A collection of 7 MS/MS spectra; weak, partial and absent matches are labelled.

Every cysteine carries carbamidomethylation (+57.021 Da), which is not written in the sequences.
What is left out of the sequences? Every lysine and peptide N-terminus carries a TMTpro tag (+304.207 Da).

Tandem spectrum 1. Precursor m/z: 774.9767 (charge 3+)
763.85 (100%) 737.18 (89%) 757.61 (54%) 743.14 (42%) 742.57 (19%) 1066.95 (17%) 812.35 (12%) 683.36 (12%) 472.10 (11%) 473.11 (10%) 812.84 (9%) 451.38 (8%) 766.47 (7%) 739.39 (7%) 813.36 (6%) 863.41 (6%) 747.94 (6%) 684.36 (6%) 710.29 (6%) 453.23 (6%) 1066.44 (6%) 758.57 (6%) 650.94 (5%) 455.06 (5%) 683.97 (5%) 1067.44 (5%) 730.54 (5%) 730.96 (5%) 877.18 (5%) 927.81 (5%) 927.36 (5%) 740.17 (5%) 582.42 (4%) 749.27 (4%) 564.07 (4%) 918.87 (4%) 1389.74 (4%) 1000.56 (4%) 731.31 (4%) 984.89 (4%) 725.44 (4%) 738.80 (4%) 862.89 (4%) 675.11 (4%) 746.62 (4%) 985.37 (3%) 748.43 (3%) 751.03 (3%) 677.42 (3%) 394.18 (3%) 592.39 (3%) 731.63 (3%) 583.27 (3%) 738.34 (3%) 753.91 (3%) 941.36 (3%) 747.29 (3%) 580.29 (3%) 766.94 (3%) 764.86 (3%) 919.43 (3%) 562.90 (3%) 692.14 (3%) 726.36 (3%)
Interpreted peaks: no ion series assigned
Leading candidate: no confident match

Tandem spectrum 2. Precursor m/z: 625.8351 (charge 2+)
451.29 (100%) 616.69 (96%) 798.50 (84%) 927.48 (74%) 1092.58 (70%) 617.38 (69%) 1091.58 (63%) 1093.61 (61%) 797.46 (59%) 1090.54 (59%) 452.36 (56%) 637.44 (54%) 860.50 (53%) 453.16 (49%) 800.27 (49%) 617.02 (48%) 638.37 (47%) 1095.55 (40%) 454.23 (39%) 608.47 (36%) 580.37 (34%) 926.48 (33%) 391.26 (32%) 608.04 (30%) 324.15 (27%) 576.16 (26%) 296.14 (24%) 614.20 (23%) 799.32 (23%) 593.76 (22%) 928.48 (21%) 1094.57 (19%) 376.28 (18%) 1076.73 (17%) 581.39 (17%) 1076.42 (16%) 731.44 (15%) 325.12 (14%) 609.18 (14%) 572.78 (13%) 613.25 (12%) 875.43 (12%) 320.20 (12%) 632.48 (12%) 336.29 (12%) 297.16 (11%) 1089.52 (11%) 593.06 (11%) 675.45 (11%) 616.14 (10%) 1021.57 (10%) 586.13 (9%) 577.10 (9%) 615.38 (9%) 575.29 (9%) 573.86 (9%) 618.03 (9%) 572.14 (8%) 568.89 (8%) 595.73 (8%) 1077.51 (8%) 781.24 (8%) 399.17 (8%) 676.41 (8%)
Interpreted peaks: [(376.28, "b1"), (391.26, "y3"), (616.69, "precursor-H2O²⁺"), (632.48, "b3"), (731.44, "b4"), (860.50, "b5"), (875.43, "y7"), (1076.73, "b7")]
Leading candidate: AQQVESER 50%

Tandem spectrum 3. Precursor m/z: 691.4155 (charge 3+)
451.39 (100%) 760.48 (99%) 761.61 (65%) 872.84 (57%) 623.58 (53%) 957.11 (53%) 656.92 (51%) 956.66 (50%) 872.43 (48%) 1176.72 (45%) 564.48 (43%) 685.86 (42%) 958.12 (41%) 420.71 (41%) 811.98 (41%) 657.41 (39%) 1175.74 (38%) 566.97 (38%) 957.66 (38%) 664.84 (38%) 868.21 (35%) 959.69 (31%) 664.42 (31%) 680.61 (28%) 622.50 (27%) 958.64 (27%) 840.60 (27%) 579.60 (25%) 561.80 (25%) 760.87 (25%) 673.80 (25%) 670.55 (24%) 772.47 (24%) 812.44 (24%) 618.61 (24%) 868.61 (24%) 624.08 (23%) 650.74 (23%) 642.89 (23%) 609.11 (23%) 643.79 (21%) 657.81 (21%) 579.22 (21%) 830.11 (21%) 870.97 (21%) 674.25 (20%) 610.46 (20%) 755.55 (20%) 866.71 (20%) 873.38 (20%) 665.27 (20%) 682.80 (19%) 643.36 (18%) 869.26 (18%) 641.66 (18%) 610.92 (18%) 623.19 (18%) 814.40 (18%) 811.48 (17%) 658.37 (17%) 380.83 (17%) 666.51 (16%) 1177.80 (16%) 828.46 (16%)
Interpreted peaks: [(451.39, "y1"), (564.48, "y2"), (579.60, "b8-H2O²⁺"), (664.42, "b3"), (685.86, "precursor-H2O³⁺"), (760.48, "y4"), (811.48, "b12²⁺"), (1175.74, "b8")]
Leading candidate: VLFPGIEDHPVLK 40%

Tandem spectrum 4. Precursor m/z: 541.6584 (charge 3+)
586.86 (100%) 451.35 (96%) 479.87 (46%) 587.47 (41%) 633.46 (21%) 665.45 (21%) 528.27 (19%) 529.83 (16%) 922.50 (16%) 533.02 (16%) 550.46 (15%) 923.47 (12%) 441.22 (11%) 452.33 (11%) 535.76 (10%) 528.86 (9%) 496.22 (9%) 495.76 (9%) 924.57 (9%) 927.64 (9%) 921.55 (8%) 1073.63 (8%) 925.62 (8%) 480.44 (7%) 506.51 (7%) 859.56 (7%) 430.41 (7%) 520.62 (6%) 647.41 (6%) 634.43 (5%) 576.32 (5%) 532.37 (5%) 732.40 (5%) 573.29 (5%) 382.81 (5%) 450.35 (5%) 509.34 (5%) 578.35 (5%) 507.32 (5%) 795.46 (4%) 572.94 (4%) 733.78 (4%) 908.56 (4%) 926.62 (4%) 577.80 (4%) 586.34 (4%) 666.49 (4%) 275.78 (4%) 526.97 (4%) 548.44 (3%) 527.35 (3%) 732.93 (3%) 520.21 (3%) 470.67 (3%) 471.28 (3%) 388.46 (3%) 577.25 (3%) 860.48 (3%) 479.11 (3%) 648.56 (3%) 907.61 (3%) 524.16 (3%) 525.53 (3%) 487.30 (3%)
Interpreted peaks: [(275.78, "y2²⁺"), (382.81, "y4²⁺"), (430.41, "b5²⁺"), (451.35, "y1"), (452.33, "y1 M+1"), (479.87, "b6²⁺"), (496.22, "y6²⁺"), (528.27, "b7-H2O²⁺"), (532.37, "b2"), (535.76, "precursor-H2O³⁺"), (550.46, "y2"), (586.86, "b8²⁺"), (633.46, "b3"), (634.43, "b3 M+1"), (647.41, "y3-H2O"), (648.56, "y3-H2O M+1"), (665.45, "y3"), (666.49, "y3 M+1"), (859.56, "b5"), (860.48, "b5 M+1"), (1073.63, "b7")]
Leading candidate: VQTPEVDVK 85%
Theoretical neutral mass: 1621.9536 Da
Source protein: Neuroblast differentiation-associated protein AHNAK (AHNAK, Q09666)
Residues: 3364-3372

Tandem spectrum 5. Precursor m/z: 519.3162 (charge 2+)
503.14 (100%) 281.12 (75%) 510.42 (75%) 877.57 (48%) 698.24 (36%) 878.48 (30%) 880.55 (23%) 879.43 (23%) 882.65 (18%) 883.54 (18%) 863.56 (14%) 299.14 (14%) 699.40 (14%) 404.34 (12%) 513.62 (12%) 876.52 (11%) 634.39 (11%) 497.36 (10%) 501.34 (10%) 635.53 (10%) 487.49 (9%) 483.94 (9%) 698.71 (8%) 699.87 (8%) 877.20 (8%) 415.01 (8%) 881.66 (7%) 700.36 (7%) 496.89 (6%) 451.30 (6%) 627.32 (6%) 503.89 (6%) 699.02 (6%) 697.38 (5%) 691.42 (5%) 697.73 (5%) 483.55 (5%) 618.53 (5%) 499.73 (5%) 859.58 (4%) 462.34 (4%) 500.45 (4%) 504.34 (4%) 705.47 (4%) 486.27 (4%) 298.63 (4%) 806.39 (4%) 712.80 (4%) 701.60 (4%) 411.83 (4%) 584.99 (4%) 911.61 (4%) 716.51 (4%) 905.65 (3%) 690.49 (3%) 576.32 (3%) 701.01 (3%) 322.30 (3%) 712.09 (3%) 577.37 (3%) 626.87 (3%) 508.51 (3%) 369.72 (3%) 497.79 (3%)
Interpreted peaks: [(404.34, "b1"), (503.14, "b2"), (510.42, "precursor-H2O²⁺"), (634.39, "y6"), (705.47, "b4"), (863.56, "b6")]
Leading candidate: VVTTSAR 25%

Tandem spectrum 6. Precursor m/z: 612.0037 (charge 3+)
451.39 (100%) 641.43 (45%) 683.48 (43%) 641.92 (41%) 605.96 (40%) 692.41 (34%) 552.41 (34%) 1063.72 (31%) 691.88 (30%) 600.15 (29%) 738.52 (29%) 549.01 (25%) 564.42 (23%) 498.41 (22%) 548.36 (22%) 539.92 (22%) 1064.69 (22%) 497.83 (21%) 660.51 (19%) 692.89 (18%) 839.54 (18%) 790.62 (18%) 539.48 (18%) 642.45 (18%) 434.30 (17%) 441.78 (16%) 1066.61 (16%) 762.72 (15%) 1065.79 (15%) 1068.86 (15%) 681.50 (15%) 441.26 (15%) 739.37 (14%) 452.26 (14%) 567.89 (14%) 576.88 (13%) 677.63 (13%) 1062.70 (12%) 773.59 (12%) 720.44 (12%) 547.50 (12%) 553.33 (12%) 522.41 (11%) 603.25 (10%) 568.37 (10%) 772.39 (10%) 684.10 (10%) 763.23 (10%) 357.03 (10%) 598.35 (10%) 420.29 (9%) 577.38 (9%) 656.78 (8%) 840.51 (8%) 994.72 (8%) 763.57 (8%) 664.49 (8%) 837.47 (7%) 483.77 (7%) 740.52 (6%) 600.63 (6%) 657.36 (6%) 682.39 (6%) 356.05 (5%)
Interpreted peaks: [(420.29, "y5²⁺ or b4²⁺"), (434.30, "b1"), (451.39, "y1"), (452.26, "y1 M+1"), (498.41, "b5²⁺ or y6²⁺"), (605.96, "precursor-H2O³⁺"), (664.49, "a3"), (683.48, "b9-H2O²⁺"), (691.88, "y9-H2O²⁺ or b9²⁺"), (839.54, "y5 or b4"), (1066.61, "b6")]
Leading candidate: EEEFRAAM[+15.9949]VK 35%

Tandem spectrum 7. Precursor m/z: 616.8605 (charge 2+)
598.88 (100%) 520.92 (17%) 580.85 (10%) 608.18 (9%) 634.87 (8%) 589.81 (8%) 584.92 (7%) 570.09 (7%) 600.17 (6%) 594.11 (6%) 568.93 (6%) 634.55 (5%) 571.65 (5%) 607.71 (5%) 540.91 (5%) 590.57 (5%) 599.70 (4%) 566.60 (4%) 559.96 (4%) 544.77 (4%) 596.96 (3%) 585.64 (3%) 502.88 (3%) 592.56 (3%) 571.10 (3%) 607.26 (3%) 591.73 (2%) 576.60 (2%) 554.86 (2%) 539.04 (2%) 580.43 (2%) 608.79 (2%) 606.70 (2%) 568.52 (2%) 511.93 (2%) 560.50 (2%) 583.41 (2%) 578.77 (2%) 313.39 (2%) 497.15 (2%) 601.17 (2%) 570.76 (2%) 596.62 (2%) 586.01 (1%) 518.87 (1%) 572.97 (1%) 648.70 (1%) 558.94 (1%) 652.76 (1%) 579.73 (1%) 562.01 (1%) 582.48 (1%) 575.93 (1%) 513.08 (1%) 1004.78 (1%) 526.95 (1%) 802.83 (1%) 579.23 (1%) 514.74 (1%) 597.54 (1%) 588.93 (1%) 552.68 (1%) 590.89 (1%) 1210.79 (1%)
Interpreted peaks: no ion series assigned
Leading candidate: unidentified

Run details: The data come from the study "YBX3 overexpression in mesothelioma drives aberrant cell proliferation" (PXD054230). Species sampled: Homo sapiens. The study examines changes in RNA-binding proteins in malignant pleural mesothelioma using orthogonal organic phase separation (OOPS). Interfaces (RNA-bound proteins) and inputs (total proteome) of three patient-derived mesothelioma cell lines and healthy primary control cells grown under standard conditions were TMT-multiplexed and analysed, with each deposited result covering all cell lines. Sample details: material: cultured cells; extract: OOPS interface (RNA-bound proteins); mixed conditions: mesothelioma patient-derived cell lines 7T, 8T, 13T and healthy primary control cells. Protease used: trypsin. Fragmentation was carried out by CID, with Orbitrap Fusion Lumos as the instrument. Fragment m/z values are accurate only to about 0.5.